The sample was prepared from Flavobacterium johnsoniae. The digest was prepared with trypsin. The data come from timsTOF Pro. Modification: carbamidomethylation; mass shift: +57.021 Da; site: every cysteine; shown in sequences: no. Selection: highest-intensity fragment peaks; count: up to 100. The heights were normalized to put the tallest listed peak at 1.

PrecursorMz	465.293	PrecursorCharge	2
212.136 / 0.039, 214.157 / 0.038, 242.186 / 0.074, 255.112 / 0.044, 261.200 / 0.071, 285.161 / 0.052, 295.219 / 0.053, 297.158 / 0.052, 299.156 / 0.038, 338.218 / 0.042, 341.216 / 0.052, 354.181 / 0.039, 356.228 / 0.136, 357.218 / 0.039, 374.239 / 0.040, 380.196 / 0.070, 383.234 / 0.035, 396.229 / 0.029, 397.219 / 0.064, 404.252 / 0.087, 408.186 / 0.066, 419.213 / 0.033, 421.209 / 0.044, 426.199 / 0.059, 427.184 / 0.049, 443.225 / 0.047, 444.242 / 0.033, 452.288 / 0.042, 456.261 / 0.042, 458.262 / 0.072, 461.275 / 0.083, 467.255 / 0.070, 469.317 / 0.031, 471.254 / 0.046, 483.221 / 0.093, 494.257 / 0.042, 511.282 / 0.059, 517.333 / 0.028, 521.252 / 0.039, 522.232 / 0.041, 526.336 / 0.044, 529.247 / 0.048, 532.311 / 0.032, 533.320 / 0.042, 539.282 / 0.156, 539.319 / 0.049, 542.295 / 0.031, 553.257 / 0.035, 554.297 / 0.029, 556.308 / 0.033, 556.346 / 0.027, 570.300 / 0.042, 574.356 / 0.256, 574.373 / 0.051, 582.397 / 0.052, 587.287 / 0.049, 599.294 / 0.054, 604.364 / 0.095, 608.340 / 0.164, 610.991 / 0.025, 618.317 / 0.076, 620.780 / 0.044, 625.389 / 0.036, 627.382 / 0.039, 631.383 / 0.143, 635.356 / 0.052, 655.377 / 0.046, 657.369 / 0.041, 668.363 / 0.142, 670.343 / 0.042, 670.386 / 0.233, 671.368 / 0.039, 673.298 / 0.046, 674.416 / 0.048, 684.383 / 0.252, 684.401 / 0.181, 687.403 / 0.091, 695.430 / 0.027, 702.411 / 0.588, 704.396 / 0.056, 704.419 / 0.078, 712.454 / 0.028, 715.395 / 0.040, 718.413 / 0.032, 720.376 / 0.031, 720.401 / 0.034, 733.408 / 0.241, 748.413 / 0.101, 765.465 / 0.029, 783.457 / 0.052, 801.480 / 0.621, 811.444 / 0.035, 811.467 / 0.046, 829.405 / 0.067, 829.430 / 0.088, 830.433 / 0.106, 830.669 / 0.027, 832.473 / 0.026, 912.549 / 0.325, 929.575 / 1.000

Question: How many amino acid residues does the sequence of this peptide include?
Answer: Peptide length = 8 residues.

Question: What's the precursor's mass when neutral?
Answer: Take the m/z, subtract 1.00728, multiply what remains by 2, and you get 928.571 Da.

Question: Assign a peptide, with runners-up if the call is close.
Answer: KVQLSNLK
Conf.: strong
Other candidates: none found

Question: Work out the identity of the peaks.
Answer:
242.186,y2-18
338.218,b3-18
341.216,VQL internal
356.228,b3
357.218,y3-17
374.239,y3
383.234,b7-18^2+
443.225,QLSN internal
444.242,y4-17
452.288,b4-17
461.275,y4
469.317,b4
539.319,b5-17
556.346,b5
574.356,y5
670.386,b6
684.401,y6-18
702.411,y6
765.465,b7-18
783.457,b7
801.480,y7
929.575,precursor

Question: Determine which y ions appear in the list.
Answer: y3, y4, y5, y6 and y7.

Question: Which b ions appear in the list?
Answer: b3, b4, b5, b6 and b7.

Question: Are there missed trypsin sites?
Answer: 1 skipped, after K1.